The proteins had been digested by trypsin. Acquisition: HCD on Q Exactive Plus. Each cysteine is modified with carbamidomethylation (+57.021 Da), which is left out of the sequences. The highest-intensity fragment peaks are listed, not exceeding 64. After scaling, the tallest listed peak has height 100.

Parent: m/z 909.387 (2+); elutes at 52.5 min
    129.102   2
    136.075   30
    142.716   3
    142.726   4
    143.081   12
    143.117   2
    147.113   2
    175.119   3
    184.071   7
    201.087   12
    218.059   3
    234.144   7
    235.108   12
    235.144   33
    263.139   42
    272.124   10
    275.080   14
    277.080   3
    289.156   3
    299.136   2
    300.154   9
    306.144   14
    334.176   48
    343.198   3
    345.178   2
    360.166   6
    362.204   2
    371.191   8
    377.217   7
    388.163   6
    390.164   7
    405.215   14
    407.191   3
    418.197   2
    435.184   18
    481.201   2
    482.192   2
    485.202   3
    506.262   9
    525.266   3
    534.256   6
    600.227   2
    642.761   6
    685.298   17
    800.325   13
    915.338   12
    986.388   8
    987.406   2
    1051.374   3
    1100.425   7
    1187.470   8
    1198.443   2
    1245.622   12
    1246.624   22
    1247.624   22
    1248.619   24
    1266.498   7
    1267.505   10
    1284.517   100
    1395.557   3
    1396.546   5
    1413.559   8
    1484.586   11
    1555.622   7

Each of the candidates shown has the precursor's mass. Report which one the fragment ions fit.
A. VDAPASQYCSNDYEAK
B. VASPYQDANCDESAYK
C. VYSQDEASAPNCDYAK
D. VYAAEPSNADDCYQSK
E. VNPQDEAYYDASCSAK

Answer: D, VYAAEPSNADDCYQSK.

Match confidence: firm, 99%
Ion assignments:
| m/z | ion |
|---|---|
| 129.102 | y1-H2O |
| 136.075 | immonium Y |
| 143.081 | internal-AA |
| 147.113 | y1 |
| 201.087 | internal-AE |
| 234.144 | y2 |
| 235.108 | internal-YA |
| 235.144 | a2 |
| 263.139 | b2 |
| 272.124 | internal-AAE |
| 299.136 | internal-PSN |
| 306.144 | internal-YAA |
| 334.176 | b3 |
| 345.178 | y3-NH3 |
| 362.204 | y3 |
| 377.217 | a4 |
| 405.215 | b4 |
| 435.184 | internal-YAAE |
| 485.202 | internal-PSNAD |
| 506.262 | a5 |
| 525.266 | y4 |
| 534.256 | b5 |
| 600.227 | internal-PSNADD |
| 642.761 | y11++ |
| 685.298 | y5 |
| 800.325 | y6 |
| 986.388 | y8 |
| 1100.425 | y9 |
| 1187.470 | y10 |
| 1266.498 | y11-H2O |
| 1267.505 | y11-H2O iso1 |
| 1284.517 | y11 |
| 1395.557 | y12-H2O |
| 1413.559 | y12 |
| 1484.586 | y13 |
| 1555.622 | y14 |